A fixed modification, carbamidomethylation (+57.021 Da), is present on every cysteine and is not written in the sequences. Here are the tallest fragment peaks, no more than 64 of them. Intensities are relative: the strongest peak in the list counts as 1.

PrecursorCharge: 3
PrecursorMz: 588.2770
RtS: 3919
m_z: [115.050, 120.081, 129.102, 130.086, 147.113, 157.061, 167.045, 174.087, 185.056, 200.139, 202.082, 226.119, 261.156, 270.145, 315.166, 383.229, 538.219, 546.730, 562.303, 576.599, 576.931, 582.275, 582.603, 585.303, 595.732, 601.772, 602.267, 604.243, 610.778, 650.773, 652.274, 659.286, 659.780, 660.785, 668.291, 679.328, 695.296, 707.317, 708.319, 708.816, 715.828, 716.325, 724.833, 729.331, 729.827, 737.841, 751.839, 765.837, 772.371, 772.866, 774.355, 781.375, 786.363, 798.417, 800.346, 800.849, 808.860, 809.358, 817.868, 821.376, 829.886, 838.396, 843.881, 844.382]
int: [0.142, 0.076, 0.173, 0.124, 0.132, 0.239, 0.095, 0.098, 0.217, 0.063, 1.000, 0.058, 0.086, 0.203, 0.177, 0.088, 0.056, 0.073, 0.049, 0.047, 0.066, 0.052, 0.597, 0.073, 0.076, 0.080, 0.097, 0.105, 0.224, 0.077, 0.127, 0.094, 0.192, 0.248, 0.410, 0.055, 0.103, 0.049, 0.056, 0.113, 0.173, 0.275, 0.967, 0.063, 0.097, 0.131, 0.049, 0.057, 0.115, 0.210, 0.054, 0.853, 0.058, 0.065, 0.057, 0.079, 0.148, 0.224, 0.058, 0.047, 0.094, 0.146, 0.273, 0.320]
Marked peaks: 147.113 y_1; 261.156 y_2; 562.303 y_5; 668.291 y_11++; 724.833 y_12++; 781.375 y_13++; 838.396 y_14++; 202.082 b_2; 315.166 b_3; 129.102 y_1-H2O; 130.086 y_1-NH3; 659.286 y_11-H2O++; 659.780 y_11-NH3++; 715.828 y_12-H2O++; 716.325 y_12-NH3++; 772.371 y_13-H2O++; 772.866 y_13-NH3++; 829.886 y_14-NH3++; 185.056 b_2-NH3; 174.087 a_2; 582.275 precursor-H2O+++; 582.603 precursor-NH3+++; 120.081 imm. F
Potential peptides:
- SNILDSICFIMGINK and a calcium ion in place of two protons (+37.947 Da), position not fixed by the fragments [90%]
From protein: Mitotic chromosome and X-chromosome-associated protein mix-1 (mix-1, Q09591)
Position in protein: 39-53
Species: Caenorhabditis elegans

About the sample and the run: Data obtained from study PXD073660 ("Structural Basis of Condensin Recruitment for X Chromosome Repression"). The sample under study is from Caenorhabditis elegans. Sample details: treatment: BS3 cross-linking; dose: 0.5 mM BS3; extract: in-gel trypsin digest of cross-linked bands. The protease used was trypsin. What were the spectra measured on? Orbitrap Ascend.